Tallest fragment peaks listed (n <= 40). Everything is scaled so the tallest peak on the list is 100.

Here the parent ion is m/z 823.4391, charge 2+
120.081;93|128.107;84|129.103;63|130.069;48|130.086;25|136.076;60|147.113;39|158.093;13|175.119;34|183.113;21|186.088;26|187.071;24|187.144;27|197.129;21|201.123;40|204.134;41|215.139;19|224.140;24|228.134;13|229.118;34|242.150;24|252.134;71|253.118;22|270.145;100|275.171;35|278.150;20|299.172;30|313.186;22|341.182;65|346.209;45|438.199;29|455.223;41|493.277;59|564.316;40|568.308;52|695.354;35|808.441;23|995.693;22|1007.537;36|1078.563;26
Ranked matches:
* [Acetyl]-LNANLAAQIMAFAAGK [very likely]
PTMs: acetylation on the N-terminus
Monoisotopic mass: 1644.8658 Da
Error: -1.3 ppm
Cleavages seen: 13 of 15
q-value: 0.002
Species: Treponema denticola
Order not fixed by the main ion series: L1-N2, A7-Q8
Ions assigned: [(120.081, "imm. F"), (128.107, "a1"), (129.103, "y1-H2O"), (130.086, "y1-NH3"), (147.113, "y1"), (158.093, "int(NA-CO)"), (186.088, "int(NA)"), (204.134, "y2"), (228.134, "int(NL)"), (242.150, "a2"), (252.134, "b2-H2O"), (253.118, "b2-NH3"), (270.145, "b2"), (275.171, "y3"), (299.172, "int(ANL)"), (313.186, "a3"), (341.182, "b3"), (346.209, "y4"), (438.199, "b4-NH3"), (455.223, "b4"), (493.277, "y5"), (564.316, "y6"), (568.308, "b5"), (695.354, "y7"), (808.441, "y8"), (1007.537, "y10"), (1078.563, "y11")]

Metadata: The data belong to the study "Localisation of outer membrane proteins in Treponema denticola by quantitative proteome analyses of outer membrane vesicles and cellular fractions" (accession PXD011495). The sample was taken from Treponema denticola ATCC 35405. The sample: strain: ATCC 35405. For digestion, trypsin was used. Data were collected on Q Exactive.